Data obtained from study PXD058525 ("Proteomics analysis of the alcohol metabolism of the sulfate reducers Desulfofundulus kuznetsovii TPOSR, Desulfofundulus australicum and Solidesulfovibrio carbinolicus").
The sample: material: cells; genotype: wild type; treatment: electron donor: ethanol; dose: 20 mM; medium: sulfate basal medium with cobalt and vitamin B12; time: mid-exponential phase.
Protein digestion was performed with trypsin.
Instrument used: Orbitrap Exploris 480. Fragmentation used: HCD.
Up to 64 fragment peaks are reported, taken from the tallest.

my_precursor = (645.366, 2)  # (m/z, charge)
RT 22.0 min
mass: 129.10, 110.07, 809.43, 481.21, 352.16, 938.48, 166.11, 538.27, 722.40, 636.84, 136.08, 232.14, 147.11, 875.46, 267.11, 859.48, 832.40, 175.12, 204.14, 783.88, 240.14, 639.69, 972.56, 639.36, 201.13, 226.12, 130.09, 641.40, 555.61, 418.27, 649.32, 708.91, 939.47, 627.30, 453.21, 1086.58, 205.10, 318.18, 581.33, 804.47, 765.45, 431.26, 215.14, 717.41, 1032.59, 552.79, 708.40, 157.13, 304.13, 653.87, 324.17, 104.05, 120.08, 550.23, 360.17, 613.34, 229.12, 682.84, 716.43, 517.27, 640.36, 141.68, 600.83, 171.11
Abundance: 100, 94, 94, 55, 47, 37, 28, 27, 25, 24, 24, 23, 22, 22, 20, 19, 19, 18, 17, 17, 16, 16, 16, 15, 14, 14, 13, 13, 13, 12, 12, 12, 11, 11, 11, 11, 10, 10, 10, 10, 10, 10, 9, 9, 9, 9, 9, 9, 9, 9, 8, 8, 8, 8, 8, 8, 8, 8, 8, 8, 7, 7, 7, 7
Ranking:
* KELDYPLLNKG (0.90)
Modified residues: none | Formula: C59H96N14O18 | Calculated monoisotopic mass: 1288.7027 Da | Matched intensity: 10% | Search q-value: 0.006 | Protein: Glycine--tRNA ligase alpha subunit (glyQ, A0A4V0YQU6) | Protein positions: 280-290
Labelled peaks: 204.14 -> y2, 318.18 -> y3, 431.26 -> y4, 641.40 -> y6, 804.47 -> y7, 649.32 -> b5, 1086.58 -> b9, 240.14 -> b2-H2O, 136.08 -> imm(Y)